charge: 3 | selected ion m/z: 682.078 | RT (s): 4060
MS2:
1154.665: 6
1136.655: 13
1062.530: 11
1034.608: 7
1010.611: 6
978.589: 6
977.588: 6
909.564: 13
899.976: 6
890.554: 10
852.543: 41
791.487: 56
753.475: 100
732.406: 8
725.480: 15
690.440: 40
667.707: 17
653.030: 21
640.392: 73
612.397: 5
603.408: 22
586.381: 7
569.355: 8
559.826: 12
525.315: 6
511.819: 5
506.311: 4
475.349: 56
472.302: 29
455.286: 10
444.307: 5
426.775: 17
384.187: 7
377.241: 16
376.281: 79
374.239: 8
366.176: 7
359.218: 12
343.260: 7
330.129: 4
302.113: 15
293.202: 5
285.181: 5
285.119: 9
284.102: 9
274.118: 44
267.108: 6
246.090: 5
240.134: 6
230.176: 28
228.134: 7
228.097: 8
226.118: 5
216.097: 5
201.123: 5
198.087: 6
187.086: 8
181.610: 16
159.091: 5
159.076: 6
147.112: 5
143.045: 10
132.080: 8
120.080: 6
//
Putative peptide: [TMT6plex]-ELPAIVGTGSVTSQVK[TMT6plex] - 99%
Molecular formula: C85[13C]8H160N20[15N]2O28
Matched intensity: 65%
Protein match: Phosphoenolpyruvate-protein phosphotransferase (ptsI, P08839)
Neutral mass: 2043.212 Da
Termini: one end was not made by the enzyme
Order taken from the database: none
Identified fragments: [(159.08, "internal GT"), (198.09, "internal SQ-H2O"), (201.12, "internal VT"), (216.10, "internal SQ"), (228.13, "internal QV"), (359.22, "b1"), (376.28, "y1"), (444.31, "a2"), (472.30, "b2"), (475.35, "y2"), (559.83, "y9-NH3 2+"), (569.36, "b3"), (586.38, "y3-NH3"), (603.41, "y3"), (612.40, "a4"), (640.39, "b4"), (690.44, "y4"), (725.48, "a5"), (753.48, "b5"), (791.49, "y5"), (852.54, "b6"), (890.55, "y6"), (909.56, "b7"), (977.59, "y7"), (978.59, "y7 M+1"), (1010.61, "b8"), (1034.61, "y8"), (1136.66, "b10-H2O"), (1154.67, "b10")]

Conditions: Sample source (organism): Escherichia coli. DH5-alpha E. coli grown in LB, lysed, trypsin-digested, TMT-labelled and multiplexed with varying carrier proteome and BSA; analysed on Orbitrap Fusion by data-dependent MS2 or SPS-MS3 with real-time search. The sample: strain: DH5-alpha; material: cell lysate digest; medium: LB broth. The protein sample was treated with trypsin for digestion. The instrument in this experiment was Orbitrap Fusion; ions were fragmented by HCD.